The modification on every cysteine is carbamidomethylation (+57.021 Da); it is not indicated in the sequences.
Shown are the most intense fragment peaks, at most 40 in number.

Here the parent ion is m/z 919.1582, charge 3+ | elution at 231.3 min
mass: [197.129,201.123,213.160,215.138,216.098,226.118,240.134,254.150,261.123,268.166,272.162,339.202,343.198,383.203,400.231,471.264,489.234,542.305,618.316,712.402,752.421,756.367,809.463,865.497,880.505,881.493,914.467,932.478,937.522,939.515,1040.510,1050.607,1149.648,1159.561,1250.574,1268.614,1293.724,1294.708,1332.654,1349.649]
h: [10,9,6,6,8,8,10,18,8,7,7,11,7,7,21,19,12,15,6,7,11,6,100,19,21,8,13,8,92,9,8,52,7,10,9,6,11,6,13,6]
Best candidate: ATVAQFNTVTGCVLGSVLGAPGLAAPQR
Est. probability: 0.99
Modifications: only the fixed ones
Elemental formula: C120H199N35O37S
Mass error: +1.5 ppm
Share of listed intensity explained: 77%
Protein match: Ral guanine nucleotide dissociation stimulator-like 3 (RGL3, Q3MIN7)
Position in protein: 293-320
Precursor neutral mass: 2754.453 Da
Order not shown by the fragments: A1-V3, N7-V9, T10-C12, G15-V17, G22-L23, P26-R28
Assignments:
internal TV	201.123
internal VL	213.160
internal NT	216.098
internal PQ	226.118
internal AAP	240.134
b3-18	254.150
internal PGL	268.166
b3	272.162
internal LGAP	339.202
b4	343.198
y3-17	383.203
y3	400.231
b5	471.264
y5	542.305
b6	618.316
y7	712.402
y8	809.463
y9	880.505
b9-18	914.467
b9	932.478
y10	937.522
y11	1050.607
b12	1250.574
y14	1293.724
b13	1349.649

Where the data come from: The sample was sourced from Homo sapiens. Conditions of this sample: material: cell line; strain: OVKATE. The proteins had been digested by trypsin. The method of fragmentation was HCD.